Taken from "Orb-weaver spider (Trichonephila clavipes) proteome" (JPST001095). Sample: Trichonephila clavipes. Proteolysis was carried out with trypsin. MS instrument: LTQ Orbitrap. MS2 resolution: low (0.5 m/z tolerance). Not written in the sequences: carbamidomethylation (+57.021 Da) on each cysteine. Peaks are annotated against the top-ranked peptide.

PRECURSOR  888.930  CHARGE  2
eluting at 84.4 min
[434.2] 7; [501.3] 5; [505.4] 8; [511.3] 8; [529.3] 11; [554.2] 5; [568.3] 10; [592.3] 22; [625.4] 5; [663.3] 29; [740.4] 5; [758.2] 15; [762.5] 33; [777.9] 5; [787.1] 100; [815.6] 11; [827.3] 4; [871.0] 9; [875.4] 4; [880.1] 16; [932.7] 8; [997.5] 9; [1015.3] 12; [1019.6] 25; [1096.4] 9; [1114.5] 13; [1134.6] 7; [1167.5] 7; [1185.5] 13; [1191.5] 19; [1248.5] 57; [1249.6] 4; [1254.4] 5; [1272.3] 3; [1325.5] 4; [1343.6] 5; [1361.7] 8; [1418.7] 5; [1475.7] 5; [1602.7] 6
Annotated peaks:
434.2 y4
505.4 y5 +A
592.3 y6 +S
663.3 y7 +A
762.5 y8 +V
875.4 y9 +I
932.7 y10 +G
1019.6 y11 +S
1134.6 y12 +D
1191.5 y13 +G
1248.5 y14 +G
1361.7 y15 +L
1418.7 y16 +G
1475.7 y17 +G
787.1 y18^2+ +P
815.6 y19^2+ +G
529.3 b6
758.2 b9 +GGD
1015.3 b12 +SGI
1114.5 b13 +V
1185.5 b14 +A
1602.7 b19
777.9 y18-18^2+
511.3 b6-18
568.3 b7-18
625.4 b8-18
740.4 b9-18
827.3 b10-18
997.5 b12-18
1096.4 b13-18
1167.5 b14-18
1254.4 b15-18
1325.5 b16-18
501.3 a6
880.1 prec-18^2+
1249.6 y14 iso1
First choice: FGPGGLGGDSGIVASASGDR (confidence 0.99)
Modified residues: none
From protein: Major ampullate spidroin 1B variant 1 (MaSp1B1, A0A8X6WIH2)